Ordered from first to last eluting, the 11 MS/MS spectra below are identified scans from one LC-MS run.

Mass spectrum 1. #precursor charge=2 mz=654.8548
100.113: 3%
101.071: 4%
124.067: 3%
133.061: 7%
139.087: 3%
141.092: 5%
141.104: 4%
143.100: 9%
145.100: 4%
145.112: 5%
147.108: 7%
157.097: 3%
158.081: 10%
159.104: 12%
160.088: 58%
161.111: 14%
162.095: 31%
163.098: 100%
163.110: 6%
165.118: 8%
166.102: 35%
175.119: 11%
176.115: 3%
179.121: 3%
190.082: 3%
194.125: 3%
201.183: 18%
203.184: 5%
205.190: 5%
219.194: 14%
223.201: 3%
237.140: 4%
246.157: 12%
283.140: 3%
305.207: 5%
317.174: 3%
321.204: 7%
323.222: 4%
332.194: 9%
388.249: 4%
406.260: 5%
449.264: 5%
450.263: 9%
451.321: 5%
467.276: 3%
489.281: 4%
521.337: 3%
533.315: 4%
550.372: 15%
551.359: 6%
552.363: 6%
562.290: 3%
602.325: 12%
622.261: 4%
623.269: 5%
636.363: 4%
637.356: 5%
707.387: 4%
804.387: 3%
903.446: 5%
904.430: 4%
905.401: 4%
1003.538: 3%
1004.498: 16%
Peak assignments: y1 at 175.12, y2 at 246.16, b1 at 406.26, y6 at 602.33, b4 at 707.39, y8 at 804.39, y9 at 903.45
What it could be:
1. [iTRAQ8plex]-TVSDAGVEAR, strong, 90%
Elemental formula: C47[13C]7H93N16[15N]O20
Precursor mass error: -2.9 ppm
Cleavages seen: 5 of 9

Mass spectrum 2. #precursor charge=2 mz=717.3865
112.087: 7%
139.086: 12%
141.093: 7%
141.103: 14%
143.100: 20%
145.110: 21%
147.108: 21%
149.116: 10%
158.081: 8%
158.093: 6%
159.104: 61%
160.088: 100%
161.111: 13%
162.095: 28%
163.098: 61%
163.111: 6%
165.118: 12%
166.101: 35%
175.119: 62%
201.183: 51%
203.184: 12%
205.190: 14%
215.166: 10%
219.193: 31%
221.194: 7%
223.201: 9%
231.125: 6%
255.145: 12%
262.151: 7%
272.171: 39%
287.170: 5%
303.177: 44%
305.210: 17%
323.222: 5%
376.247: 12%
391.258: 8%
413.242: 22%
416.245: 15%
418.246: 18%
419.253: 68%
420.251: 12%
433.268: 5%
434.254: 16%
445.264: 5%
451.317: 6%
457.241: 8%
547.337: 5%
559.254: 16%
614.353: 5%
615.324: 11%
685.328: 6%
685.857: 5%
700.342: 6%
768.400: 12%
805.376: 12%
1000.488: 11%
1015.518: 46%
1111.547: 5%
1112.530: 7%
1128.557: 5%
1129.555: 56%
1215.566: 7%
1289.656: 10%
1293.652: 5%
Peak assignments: immonium R-NH3 at 112.09, y1-NH3 at 158.09, y1 at 175.12, y3 at 303.18, cleaved tag at 305.21, a1 at 391.26, b1 at 419.25, y8 at 805.38, y10 at 1015.52
What it could be:
1. [iTRAQ8plex]-NPIAQSTDGAR, strong, 90%
Elemental formula: C52[13C]7H100N19[15N]O21
Precursor mass error: +0.5 ppm
Cleavages seen: 4 of 10

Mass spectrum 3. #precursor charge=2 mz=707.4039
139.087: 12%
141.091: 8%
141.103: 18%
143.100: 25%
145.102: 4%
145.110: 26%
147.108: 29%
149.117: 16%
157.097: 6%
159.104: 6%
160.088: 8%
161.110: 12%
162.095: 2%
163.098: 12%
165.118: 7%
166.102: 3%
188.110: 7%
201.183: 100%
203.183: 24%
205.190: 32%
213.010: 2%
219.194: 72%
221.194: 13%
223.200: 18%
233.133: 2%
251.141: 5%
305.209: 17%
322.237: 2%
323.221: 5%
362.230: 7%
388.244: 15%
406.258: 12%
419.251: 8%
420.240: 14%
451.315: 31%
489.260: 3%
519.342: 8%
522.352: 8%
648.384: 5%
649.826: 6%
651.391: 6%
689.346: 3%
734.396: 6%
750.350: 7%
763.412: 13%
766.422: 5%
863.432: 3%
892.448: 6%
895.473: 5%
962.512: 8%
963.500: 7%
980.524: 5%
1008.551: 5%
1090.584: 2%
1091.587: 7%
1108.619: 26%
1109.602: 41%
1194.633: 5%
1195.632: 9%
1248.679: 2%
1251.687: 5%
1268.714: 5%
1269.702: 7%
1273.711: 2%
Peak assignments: cleaved tag at 305.21, b1 at 406.26, y1 at 451.32, b2 at 519.34, y2 at 522.35, b3 at 648.38, y3 at 651.39, b4 at 763.41, y4 at 766.42, b5 at 892.45, y5 at 895.47, b6 at 963.50, y6 at 1008.55
What it could be:
1. [iTRAQ8plex]-TLEDEAK[iTRAQ8plex], strong, 90%
Elemental formula: C47[13C]14H104N14[15N]2O21
Precursor mass error: -2.8 ppm
Cleavages seen: 6 of 6

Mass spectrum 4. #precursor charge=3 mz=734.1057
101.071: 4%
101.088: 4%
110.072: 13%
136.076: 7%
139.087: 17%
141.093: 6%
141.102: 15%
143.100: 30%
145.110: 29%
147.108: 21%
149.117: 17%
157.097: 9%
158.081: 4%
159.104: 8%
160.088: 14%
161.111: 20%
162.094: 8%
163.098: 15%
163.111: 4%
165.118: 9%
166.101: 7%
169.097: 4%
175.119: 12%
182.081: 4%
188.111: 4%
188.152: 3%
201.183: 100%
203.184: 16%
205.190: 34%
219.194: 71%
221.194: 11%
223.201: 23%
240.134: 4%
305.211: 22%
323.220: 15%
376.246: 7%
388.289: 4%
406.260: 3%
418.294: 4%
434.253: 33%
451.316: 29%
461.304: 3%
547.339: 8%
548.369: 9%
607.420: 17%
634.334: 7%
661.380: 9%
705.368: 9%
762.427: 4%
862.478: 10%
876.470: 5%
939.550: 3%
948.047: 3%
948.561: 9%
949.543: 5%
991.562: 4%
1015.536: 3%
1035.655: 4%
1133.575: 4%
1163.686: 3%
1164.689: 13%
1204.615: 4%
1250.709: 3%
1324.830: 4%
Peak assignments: immonium Q at 101.07, cleaved tag at 305.21, a1 at 406.26, b1 at 434.25, y1 at 451.32, b2 at 547.34, b3 at 661.38, b4 at 762.43, b5 at 876.47, b7 at 1133.58, b8 at 1204.62, y6 at 1324.83
What it could be:
1. [iTRAQ8plex]-EINTNQEALK[iTRAQ8plex]K[iTRAQ8plex], strong, 90%
Elemental formula: C75[13C]21H166N25[15N]3O29
Precursor mass error: -1.7 ppm
Cleavages seen: 8 of 10

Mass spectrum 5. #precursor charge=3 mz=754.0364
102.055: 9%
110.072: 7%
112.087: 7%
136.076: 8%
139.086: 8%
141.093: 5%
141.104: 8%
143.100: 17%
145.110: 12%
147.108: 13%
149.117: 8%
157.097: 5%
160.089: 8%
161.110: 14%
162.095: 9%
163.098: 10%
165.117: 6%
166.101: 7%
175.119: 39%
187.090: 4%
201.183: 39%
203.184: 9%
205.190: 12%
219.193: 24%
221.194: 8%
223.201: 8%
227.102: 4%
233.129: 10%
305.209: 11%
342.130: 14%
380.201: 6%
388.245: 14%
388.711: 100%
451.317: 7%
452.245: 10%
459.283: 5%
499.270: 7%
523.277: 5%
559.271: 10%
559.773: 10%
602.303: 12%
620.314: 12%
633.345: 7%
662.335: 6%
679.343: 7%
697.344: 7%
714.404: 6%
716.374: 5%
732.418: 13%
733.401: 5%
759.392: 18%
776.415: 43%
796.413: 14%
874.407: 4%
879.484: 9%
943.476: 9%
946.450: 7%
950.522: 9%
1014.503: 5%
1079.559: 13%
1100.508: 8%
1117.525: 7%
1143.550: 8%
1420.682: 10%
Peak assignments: immonium E at 102.06, immonium R-NH3 at 112.09, immonium Y at 136.08, y1 at 175.12, internal EP at 227.10, cleaved tag at 305.21, y6-NH3^2 at 380.20, y6^2 at 388.71, b1 at 452.25, b2-CH4SO at 459.28, y4-NH3 at 499.27, b2 at 523.28, y9^2 at 559.27, y9^2+i at 559.77, internal PYANR at 602.30, b4-CH4SO at 633.35, y5-NH3 at 662.34, b4-H2O at 679.34, b4 at 697.34, b5-CH4SO at 732.42, y6-NH3 at 759.39, y6 at 776.42, b5 at 796.41, y7-NH3 at 874.41, b6-CH4SO at 879.48, b6 at 943.48, b7-CH4SO at 950.52, b7 at 1014.50, b8-CH4SO at 1079.56, y9-NH3 at 1100.51, y9 at 1117.53, b8 at 1143.55, b11-CH4SO at 1420.68
What it could be:
1. [iTRAQ8plex]-M[Oxidation]ASSVFAEPEDPYANRR, very strong, 99%
Elemental formula: C90[13C]7H150N27[15N]O32S
Precursor mass error: -1.0 ppm
Cleavages seen: 9 of 16

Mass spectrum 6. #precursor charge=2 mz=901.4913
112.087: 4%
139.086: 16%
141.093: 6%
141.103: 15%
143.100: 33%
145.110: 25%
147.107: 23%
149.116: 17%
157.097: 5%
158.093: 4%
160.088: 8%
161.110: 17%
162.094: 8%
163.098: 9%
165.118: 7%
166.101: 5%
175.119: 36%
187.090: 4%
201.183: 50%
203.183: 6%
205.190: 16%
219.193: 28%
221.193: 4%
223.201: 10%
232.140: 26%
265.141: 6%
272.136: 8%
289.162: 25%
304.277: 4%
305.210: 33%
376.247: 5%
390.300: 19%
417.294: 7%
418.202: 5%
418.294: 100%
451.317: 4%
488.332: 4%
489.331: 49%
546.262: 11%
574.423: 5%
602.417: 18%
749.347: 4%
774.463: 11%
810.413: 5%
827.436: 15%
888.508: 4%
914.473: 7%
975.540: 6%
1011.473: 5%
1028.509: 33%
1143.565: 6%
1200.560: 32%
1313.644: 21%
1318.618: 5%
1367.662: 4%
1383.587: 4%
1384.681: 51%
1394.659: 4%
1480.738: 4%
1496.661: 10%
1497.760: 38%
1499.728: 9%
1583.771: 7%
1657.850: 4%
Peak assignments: immonium R-NH3 at 112.09, y1-NH3 at 158.09, y1 at 175.12, y2-NH3 at 272.14, y2 at 289.16, cleaved tag at 305.21, a1 at 390.30, y3 at 418.20, b1 at 418.29, b2 at 489.33, y4 at 546.26, a3 at 574.42, b3 at 602.42, b5 at 774.46, y7-NH3 at 810.41, y7 at 827.44, b6 at 888.51, y8 at 914.47, b7 at 975.54, y9 at 1028.51, y11 at 1200.56, y12 at 1313.64, y13-NH3 at 1367.66, y13 at 1384.68
What it could be:
1. [iTRAQ8plex]-IALGDNSPAIQENR, very strong, 99%
Elemental formula: C69[13C]7H128N23[15N]O26
Precursor mass error: +2.4 ppm
Cleavages seen: 10 of 13

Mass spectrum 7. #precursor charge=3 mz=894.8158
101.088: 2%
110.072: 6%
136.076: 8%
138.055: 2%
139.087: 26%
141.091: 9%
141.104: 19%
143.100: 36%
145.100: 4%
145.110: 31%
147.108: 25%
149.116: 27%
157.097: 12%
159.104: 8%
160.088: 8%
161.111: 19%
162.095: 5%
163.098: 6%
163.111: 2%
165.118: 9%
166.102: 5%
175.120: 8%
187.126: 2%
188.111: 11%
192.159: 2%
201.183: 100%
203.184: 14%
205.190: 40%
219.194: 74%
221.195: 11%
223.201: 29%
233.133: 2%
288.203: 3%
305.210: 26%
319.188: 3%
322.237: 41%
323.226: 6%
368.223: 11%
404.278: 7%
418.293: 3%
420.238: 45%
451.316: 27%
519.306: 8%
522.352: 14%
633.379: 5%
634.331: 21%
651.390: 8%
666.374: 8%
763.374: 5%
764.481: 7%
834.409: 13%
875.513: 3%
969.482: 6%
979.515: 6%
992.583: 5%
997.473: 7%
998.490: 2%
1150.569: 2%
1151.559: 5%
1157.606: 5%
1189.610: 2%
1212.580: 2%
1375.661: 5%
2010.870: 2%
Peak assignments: immonium Y at 136.08, cleaved tag at 305.21, b1 at 420.24, y1 at 451.32, b2 at 519.31, y2 at 522.35, y3-H2O at 633.38, b3 at 634.33, y3 at 651.39, b4 at 763.37, y4 at 764.48, b5 at 834.41, y5-H2O at 875.51, a6 at 969.48, y6 at 992.58, b6 at 997.47
What it could be:
1. [iTRAQ8plex]-DVDEAYM[Oxidation]NK[iTRAQ8plex]VELEAK[iTRAQ8plex], very strong, 99%
Elemental formula: C96[13C]21H192N27[15N]3O38S
Precursor mass error: -3.5 ppm
Cleavages seen: 11 of 14

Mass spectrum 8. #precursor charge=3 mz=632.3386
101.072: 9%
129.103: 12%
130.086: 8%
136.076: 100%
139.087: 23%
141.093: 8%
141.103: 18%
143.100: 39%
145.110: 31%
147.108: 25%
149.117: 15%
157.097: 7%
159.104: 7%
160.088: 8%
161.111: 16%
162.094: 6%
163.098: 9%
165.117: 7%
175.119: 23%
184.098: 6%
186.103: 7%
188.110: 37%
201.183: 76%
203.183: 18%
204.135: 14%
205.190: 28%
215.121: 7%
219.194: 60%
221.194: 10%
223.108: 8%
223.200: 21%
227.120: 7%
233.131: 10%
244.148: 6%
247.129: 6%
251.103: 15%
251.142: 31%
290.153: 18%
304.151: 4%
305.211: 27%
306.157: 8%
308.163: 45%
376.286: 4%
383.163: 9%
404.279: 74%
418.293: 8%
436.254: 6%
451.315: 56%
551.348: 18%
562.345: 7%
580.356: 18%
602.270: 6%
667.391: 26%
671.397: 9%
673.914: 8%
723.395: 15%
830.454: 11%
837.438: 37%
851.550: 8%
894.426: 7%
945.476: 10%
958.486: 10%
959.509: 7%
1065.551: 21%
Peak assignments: immonium Y at 136.08, cleaved tag at 305.21, a1 at 376.29, b1 at 404.28, y1 at 451.32, b2 at 551.35, y2-H2O at 562.35, y2 at 580.36, y3 at 667.39, b4 at 723.40, y4 at 830.45, b5 at 837.44, y5 at 945.48, b7 at 1065.55
What it could be:
1. [iTRAQ8plex]-VFGDNIDYSEK[iTRAQ8plex], very strong, 99%
Elemental formula: C71[13C]14H131N19[15N]2O27
Precursor mass error: +0.3 ppm
Cleavages seen: 9 of 10

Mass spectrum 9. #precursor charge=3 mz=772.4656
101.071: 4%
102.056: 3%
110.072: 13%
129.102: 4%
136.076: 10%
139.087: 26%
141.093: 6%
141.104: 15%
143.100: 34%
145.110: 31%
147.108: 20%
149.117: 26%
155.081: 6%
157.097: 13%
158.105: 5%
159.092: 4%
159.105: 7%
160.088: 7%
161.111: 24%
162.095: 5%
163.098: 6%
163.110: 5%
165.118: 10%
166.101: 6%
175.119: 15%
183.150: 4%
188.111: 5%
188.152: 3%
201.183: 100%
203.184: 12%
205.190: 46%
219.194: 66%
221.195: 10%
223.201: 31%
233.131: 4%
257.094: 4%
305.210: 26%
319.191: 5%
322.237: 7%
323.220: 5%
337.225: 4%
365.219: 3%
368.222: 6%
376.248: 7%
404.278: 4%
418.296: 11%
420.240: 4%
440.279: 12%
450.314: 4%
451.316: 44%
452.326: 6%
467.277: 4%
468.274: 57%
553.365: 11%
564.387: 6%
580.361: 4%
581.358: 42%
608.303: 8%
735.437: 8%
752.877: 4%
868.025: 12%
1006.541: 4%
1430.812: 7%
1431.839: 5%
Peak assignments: immonium Q at 101.07, immonium Y at 136.08, cleaved tag at 305.21, internal LPGP at 365.22, a1 at 440.28, y1 at 451.32, b1 at 468.27, a2 at 553.37, b2 at 581.36, internal PGPLQD at 608.30, b4 at 735.44, y10^2 at 868.03
What it could be:
1. [iTRAQ8plex]-YLPGPLQDMLK[iTRAQ8plex]K[iTRAQ8plex], strong, 90%
Elemental formula: C86[13C]21H179N24[15N]3O26S
Precursor mass error: -4.4 ppm
Cleavages seen: 4 of 11

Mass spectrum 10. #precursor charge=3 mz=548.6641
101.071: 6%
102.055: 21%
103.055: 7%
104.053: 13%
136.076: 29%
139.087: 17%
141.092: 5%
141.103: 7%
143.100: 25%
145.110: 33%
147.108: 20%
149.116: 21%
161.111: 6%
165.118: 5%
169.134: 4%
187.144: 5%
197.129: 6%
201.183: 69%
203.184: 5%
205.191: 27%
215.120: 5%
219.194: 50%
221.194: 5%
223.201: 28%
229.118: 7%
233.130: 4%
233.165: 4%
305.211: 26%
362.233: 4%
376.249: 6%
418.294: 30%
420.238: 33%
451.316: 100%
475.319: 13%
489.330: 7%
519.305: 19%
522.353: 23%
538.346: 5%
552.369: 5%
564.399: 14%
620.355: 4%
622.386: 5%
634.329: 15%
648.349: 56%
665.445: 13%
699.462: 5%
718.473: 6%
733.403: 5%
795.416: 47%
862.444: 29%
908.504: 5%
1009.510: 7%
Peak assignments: immonium E at 102.06, cleaved tag at 305.21, b1 at 420.24, y1 at 451.32, b2 at 519.31, y2 at 564.40, a3 at 620.36, b3 at 648.35, y3 at 665.45, y4-H2O at 718.47, b4 at 795.42, b5 at 908.50
What it could be:
1. [iTRAQ8plex]-DVEFLATLK[iTRAQ8plex], very strong, 99%
Elemental formula: C62[13C]14H126N16[15N]2O21
Precursor mass error: -3.1 ppm
Cleavages seen: 8 of 8

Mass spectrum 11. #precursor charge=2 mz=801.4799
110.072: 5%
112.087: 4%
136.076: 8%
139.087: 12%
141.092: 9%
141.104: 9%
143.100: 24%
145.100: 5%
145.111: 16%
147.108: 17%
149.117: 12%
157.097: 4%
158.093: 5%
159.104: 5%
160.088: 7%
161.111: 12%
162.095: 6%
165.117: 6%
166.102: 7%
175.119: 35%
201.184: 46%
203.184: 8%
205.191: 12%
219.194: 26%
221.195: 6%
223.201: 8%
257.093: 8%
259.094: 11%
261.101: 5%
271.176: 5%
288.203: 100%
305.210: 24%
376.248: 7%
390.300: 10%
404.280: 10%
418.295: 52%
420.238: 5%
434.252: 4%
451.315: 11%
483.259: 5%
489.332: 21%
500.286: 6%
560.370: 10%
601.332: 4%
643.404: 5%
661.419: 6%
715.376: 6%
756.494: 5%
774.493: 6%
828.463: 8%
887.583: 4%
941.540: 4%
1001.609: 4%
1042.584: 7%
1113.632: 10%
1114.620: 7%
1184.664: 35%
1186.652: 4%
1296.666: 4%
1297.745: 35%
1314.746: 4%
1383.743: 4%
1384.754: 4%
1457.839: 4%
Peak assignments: immonium R-NH3 at 112.09, y1-NH3 at 158.09, y1 at 175.12, y2-NH3 at 271.18, y2 at 288.20, cleaved tag at 305.21, a1 at 390.30, b1 at 418.30, y4-NH3 at 483.26, b2 at 489.33, y4 at 500.29, b3 at 560.37, y5 at 601.33, b4-H2O at 643.40, b4 at 661.42, y6 at 715.38, b5-H2O at 756.49, b5 at 774.49, y7 at 828.46, b6 at 887.58, y8 at 941.54, y9 at 1042.58, y10 at 1113.63, y11 at 1184.66, b10-NH3 at 1297.75, b10 at 1314.75
What it could be:
1. [iTRAQ8plex]-IAATILNTPDLR, very strong, 99%
Elemental formula: C64[13C]7H124N19[15N]O21
Precursor mass error: -0.2 ppm
Cleavages seen: 10 of 11

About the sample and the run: Biological source: Acanthochromis polyacanthus. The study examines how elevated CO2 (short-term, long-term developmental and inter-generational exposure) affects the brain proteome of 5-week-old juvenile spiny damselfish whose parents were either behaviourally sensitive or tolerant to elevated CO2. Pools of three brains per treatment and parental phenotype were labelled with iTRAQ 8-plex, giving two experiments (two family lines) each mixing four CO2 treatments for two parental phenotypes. The sample: material: whole brain; time: juvenile, 5 weeks old; extract: protein, tryptic peptides, SCX fractionated; mixed channels: control and elevated CO2 (short-term, long-term, inter-generational) for sensitive and tolerant parental phenotypes. Protein digestion was performed with trypsin. The data come from Q Exactive HF.